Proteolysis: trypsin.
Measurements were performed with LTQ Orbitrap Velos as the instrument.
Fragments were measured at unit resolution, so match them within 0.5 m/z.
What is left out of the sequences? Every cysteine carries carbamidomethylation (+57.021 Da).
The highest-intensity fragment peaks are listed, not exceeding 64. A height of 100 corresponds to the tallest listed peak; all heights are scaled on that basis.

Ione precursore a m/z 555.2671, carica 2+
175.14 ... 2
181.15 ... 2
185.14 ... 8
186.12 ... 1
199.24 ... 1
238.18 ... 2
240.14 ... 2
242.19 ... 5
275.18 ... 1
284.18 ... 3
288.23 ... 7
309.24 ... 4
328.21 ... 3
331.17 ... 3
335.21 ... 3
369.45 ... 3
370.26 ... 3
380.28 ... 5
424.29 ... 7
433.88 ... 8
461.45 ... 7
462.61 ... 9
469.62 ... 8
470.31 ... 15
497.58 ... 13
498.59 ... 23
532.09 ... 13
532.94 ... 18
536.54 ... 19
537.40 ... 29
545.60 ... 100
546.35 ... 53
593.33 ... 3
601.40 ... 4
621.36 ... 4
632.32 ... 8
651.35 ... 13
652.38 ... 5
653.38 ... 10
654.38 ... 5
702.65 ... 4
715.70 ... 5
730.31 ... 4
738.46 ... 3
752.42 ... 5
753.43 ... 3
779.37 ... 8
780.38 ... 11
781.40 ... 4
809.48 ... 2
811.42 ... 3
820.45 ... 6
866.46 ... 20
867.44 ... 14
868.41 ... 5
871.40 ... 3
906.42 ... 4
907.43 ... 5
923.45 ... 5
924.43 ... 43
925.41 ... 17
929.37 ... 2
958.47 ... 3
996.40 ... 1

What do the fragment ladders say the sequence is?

Charge 2+ and m/z 555.2671 put the neutral mass of the precursor at 1108.520 Da.

Take water plus a proton (19.018) as the start and read the y series from the C-terminus:
y? 181.15: +162.13 = an unassigned stretch
y? 309.24: +128.09 = K/Q
y? 380.28: +71.04 = A
y? 632.32: +252.04 = perhaps D + H (order unknown)
y? 779.37: +147.05 = F
How far from the last y ion to MH+? 330.16 = an unassigned stretch

Reading from the N-terminal end, the b series starts at a proton (1.007):
b? 331.17: +330.16 = an unassigned stretch
b? 593.33: +262.16 = perhaps D + F, or D + M(+15.99), or M + M, or V + Y (order unknown)
b? 730.31: +136.98 = H
b? 929.37: +199.06 = perhaps A + K/Q (order unknown)
Gap between the last b ion and the whole peptide (MH+, less water): 162.15 = an unassigned stretch

Across the two ladders, b 593.33 to the complement of y 632.32: 115.12 = D

From these steps alone: (330.16 Da)FDHA(K/Q)(162.13 Da).

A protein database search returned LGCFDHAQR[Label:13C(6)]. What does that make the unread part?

The gap of 330.16 is LGC[Carbamidomethyl], calculated 330.136.
The gap of 162.13 is R[Label:13C(6)], calculated 162.121.
Calculated mass 1108.518 Da; observed 1108.520 Da.

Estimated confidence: near certain, 99%
Annotation:
y1 181.15
y2 309.24
y3 380.28
y5 632.32
y6 779.37
y7++ 470.31
y8++ 498.59
b3 331.17
b5 593.33
b6 730.31
b8 929.37
precursor-H2O++ 546.35